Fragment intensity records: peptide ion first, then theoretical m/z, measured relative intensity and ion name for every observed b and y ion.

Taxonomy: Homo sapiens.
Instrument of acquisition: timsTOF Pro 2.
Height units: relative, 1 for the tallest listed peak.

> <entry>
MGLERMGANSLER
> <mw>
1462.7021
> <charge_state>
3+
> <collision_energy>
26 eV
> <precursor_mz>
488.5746
peak(304.162, 0.61) y2
peak(417.246, 0.11) y3
peak(504.278, 1.00) y4
peak(517.264, 0.30) y9²⁺
peak(581.785, 0.77) y10²⁺
peak(618.321, 0.43) y5
peak(638.327, 0.60) y11²⁺
peak(666.838, 0.80) y12²⁺
peak(689.358, 0.47) y6
peak(746.379, 0.61) y7
peak(877.420, 0.64) y8
peak(960.439, 0.64) b9

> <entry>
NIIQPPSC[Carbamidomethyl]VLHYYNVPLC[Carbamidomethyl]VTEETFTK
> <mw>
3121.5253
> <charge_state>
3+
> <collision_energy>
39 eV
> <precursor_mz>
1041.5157
peak(228.134, 0.75) b2
peak(341.218, 0.58) b3
peak(469.277, 1.00) b4
peak(496.277, 0.40) y4
peak(566.330, 0.20) b5
peak(662.826, 0.33) y11²⁺
peak(850.914, 0.09) y14²⁺
peak(855.409, 0.19) y7
peak(899.951, 0.37) b15²⁺
peak(954.478, 0.32) y8
peak(1114.509, 0.09) y9
peak(1134.569, 0.18) b19²⁺
peak(1279.109, 0.09) y21²⁺
peak(1324.645, 0.09) y11
peak(1327.635, 0.43) y22²⁺
peak(1391.664, 0.51) y23²⁺
peak(1438.193, 0.37) b24²⁺
peak(1448.206, 0.20) y24²⁺
peak(1537.757, 0.43) y13

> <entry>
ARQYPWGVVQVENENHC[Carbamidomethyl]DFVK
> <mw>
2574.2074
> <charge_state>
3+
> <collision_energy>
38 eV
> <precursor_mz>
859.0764
peak(228.146, 0.26) b2
peak(246.181, 0.33) y2
peak(393.250, 0.05) y3
peak(403.187, 0.13) y6²⁺
peak(430.214, 0.31) b7²⁺
peak(479.748, 0.34) b8²⁺
peak(508.277, 0.20) y4
peak(519.267, 0.15) b4
peak(524.729, 0.15) y8²⁺
peak(529.283, 0.48) b9²⁺
peak(581.751, 0.06) y9²⁺
peak(593.312, 0.23) b10²⁺
peak(616.320, 0.27) b5
peak(642.846, 0.14) b11²⁺
peak(646.272, 0.37) y10²⁺
peak(668.307, 0.25) y5
peak(695.806, 0.13) y11²⁺
peak(805.366, 0.05) y6
peak(809.370, 0.35) y13²⁺
peak(859.421, 1.00) b7
peak(919.409, 0.18) y7
peak(954.461, 0.57) b16²⁺
peak(958.489, 0.32) b8
peak(1048.452, 0.11) y8
peak(1057.558, 0.05) b9
peak(1091.990, 0.22) b18²⁺
peak(1162.495, 0.23) y9
peak(1165.524, 0.10) b19²⁺
peak(1185.616, 0.17) b10
peak(1215.058, 0.05) b20²⁺
peak(1291.537, 0.06) y10
peak(1390.606, 0.05) y11
peak(1413.727, 0.16) b12
peak(1617.733, 0.10) y13

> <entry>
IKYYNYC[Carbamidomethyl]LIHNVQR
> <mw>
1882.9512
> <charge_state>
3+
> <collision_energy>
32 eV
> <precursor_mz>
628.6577
peak(327.178, 1.00) y5²⁺
peak(402.246, 0.79) y3
peak(405.250, 0.63) b3
peak(516.289, 0.78) y4
peak(520.277, 0.35) y8²⁺
peak(601.809, 0.32) y9²⁺
peak(653.348, 0.37) y5
peak(658.830, 0.34) y10²⁺
peak(740.362, 0.81) y11²⁺
peak(741.864, 0.82) b11²⁺
peak(766.432, 0.56) y6
peak(821.893, 0.18) y12²⁺
peak(845.419, 0.40) b6
peak(879.516, 0.31) y7
peak(885.941, 0.37) y13²⁺
peak(1039.547, 0.53) y8
peak(1202.610, 0.65) y9
peak(1231.618, 0.51) b9
peak(1316.653, 0.37) y10

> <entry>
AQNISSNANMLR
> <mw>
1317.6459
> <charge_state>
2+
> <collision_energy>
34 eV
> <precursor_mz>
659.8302
peak(288.203, 0.51) y2
peak(314.146, 0.27) b3
peak(427.230, 0.14) b4
peak(533.286, 0.55) y4
peak(604.324, 0.24) y5
peak(718.366, 0.12) y6
peak(805.398, 0.62) y7
peak(892.431, 1.00) y8
peak(1005.515, 0.68) y9
peak(1119.557, 0.62) y10

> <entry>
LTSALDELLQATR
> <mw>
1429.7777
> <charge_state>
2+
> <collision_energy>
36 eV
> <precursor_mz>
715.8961
peak(302.171, 0.31) b3
peak(347.204, 0.95) y3
peak(373.208, 0.43) b4
peak(475.262, 0.69) y4
peak(486.292, 0.15) b5
peak(588.346, 0.76) y5
peak(601.319, 0.35) b6
peak(701.430, 0.42) y6
peak(730.362, 0.26) b7
peak(830.473, 0.55) y7
peak(843.446, 0.37) b8
peak(945.500, 1.00) y8
peak(956.530, 0.18) b9
peak(1058.584, 0.63) y9
peak(1129.621, 0.18) y10
peak(1216.653, 0.52) y11
peak(1317.701, 0.09) y12

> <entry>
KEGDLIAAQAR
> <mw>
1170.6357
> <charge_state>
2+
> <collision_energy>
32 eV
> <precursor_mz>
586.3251
peak(258.145, 0.11) b2
peak(315.166, 0.14) b3
peak(374.215, 0.05) y3
peak(430.193, 0.11) b4
peak(445.252, 0.49) y4
peak(516.289, 0.89) y5
peak(543.277, 0.05) b5
peak(629.373, 0.71) y6
peak(656.361, 0.06) b6
peak(727.398, 0.18) b7
peak(742.457, 1.00) y7
peak(798.436, 0.21) b8
peak(857.484, 0.18) y8
peak(914.505, 0.54) y9
peak(1043.548, 0.84) y10

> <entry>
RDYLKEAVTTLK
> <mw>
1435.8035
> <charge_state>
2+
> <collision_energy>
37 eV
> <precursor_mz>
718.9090
peak(361.245, 0.33) y3
peak(435.199, 0.25) b3
peak(462.292, 0.54) y4
peak(632.398, 0.21) y6
peak(676.378, 0.34) b5
peak(876.457, 1.00) b7
peak(975.526, 0.59) b8
peak(1280.710, 0.18) y11
peak(1290.705, 0.59) b11

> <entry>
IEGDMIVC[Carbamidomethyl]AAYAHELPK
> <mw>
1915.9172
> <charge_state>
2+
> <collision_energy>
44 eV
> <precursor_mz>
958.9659
peak(243.134, 0.50) b2
peak(244.166, 0.58) y2
peak(357.250, 0.34) y3
peak(415.182, 0.17) b4
peak(486.292, 0.33) y4
peak(546.223, 0.86) b5
peak(623.351, 0.17) y5
peak(659.307, 0.45) b6
peak(694.388, 1.00) y6
peak(758.375, 0.61) b7
peak(857.452, 0.79) y7
peak(918.406, 0.38) b8
peak(928.489, 0.53) y8
peak(989.443, 0.16) b9
peak(999.526, 0.29) y9
peak(1060.480, 0.37) b10
peak(1159.556, 0.75) y10
peak(1258.625, 0.93) y11
peak(1371.709, 0.32) y12
peak(1431.640, 0.51) b13
peak(1502.749, 0.13) y13
peak(1560.682, 0.37) b14
peak(1673.766, 0.29) b15
peak(1674.798, 0.34) y15

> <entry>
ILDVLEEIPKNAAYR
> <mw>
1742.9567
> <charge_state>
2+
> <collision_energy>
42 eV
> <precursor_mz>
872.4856
peak(342.202, 0.68) b3
peak(441.271, 0.89) b4
peak(480.257, 0.24) y4
peak(554.355, 0.33) b5
peak(594.299, 0.27) y5
peak(683.397, 0.11) b6
peak(812.440, 0.34) b7
peak(819.447, 1.00) y7
peak(925.524, 0.45) b8
peak(932.531, 0.23) y8
peak(1022.577, 0.10) b9
peak(1061.574, 0.49) y9
peak(1190.616, 0.48) y10
peak(1303.700, 0.34) y11
peak(1402.769, 0.20) y12
peak(1517.796, 0.39) y13

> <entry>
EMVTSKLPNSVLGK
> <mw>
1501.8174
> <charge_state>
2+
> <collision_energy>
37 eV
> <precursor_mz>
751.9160
peak(261.090, 0.52) b2
peak(317.218, 0.27) y3
peak(360.159, 0.67) b3
peak(416.287, 0.55) y4
peak(461.206, 0.13) b4
peak(503.319, 0.30) y5
peak(548.238, 0.55) b5
peak(676.333, 0.65) b6
peak(714.414, 1.00) y7
peak(789.417, 0.42) b7
peak(827.499, 0.94) y8
peak(955.594, 0.83) y9
peak(1042.625, 0.50) y10
peak(1143.673, 0.57) y11
peak(1186.614, 0.37) b11
peak(1242.742, 0.65) y12